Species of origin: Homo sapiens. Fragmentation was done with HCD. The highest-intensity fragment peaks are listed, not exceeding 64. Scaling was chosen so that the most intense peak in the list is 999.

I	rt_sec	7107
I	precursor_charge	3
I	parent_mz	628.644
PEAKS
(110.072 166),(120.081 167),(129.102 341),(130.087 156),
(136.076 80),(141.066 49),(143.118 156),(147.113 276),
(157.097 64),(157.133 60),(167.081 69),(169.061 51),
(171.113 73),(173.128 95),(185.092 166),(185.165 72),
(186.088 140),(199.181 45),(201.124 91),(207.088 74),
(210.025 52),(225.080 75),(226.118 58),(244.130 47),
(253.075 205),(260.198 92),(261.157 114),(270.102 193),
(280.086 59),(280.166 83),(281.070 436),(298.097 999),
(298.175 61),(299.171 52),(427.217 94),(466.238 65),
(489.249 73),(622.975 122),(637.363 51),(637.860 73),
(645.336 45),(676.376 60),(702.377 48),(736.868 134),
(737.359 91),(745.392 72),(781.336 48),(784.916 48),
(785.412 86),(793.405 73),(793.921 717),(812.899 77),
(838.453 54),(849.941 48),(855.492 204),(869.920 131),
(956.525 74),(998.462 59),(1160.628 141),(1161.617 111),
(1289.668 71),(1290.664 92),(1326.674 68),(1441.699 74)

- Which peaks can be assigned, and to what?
  147.113: y1 +K
261.157: y2 +N
489.249: y4 +PM
855.492: y7 +PRL
956.525: y8 +T
1160.628: y10 +GF
1289.668: y11 +E
645.336: y11(2+)
745.392: y13(2+) +SI
793.921: y14(2+) +P
298.097: b2 +C[Carbamidomethyl]H
781.336: b7
129.102: y1-18
130.087: y1-17
244.130: y2-17
838.453: y7-17
784.916: y14-18(2+)
785.412: y14-17(2+)
280.086: b2-18
270.102: a2
622.975: p-17(3+)
157.097: int. PS-28
167.081: int. PS-18
173.128: int. SI-28
185.092: int. PS
201.124: int. SI
280.166: int. PSI-18
298.175: int. PSI
427.217: int. PSIE
110.072: Imm-H
120.081: Imm-F
1290.664: y11+i

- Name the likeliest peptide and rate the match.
  C[Carbamidomethyl]HPSIEGFTPRLPMNK, probability 0.90